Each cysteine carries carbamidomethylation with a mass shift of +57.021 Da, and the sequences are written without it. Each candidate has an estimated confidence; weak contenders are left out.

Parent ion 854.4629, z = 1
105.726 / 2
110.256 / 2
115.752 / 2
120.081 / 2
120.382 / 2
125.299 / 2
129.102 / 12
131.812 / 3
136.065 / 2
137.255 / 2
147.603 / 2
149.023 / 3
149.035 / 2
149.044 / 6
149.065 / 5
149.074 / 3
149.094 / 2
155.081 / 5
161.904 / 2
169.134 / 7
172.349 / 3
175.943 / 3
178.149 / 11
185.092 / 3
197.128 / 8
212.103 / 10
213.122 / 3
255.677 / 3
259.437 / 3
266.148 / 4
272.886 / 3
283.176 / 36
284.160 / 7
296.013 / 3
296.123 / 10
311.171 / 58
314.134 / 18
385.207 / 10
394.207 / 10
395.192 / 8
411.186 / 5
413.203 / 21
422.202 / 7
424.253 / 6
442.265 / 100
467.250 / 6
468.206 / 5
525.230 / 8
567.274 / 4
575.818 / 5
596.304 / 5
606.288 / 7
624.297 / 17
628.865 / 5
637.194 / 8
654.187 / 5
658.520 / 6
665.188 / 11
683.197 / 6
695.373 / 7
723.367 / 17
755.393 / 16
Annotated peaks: 442.27 (y5) | 311.17 (int. PGGV) | 413.20 (b4) | 314.13 (int. PSE) | 624.30 (b7) | 723.37 (b8) | 755.39 (y8) | 296.12 (int. PSE-H2O) | 385.21 (a4) | 212.10 (int. PGG) | 525.23 (int. PSEPGG) | 197.13 (b2) | 395.19 (b4-H2O) | 284.16 (b3) | 169.13 (a2) | 695.37 (a8) | 606.29 (b7-H2O) | 596.30 (a7) | 468.21 (int. PSEPG) | 411.19 (int. PSEP) | 567.27 (b6)
Putative IDs:
1. VPSEPGGVL [99%]
Molecular formula: C38H63N9O13; Theoretical neutral mass: 853.4545 Da; Mass error: +1.3 ppm; Share of listed intensity explained: 62%; Order not shown by the fragments: P5-G6

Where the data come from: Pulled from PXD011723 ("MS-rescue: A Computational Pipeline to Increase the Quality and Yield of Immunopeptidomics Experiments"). The sample was prepared from Homo sapiens. Protease digestion: not performed. Measurements were performed with Orbitrap Fusion Lumos as the instrument.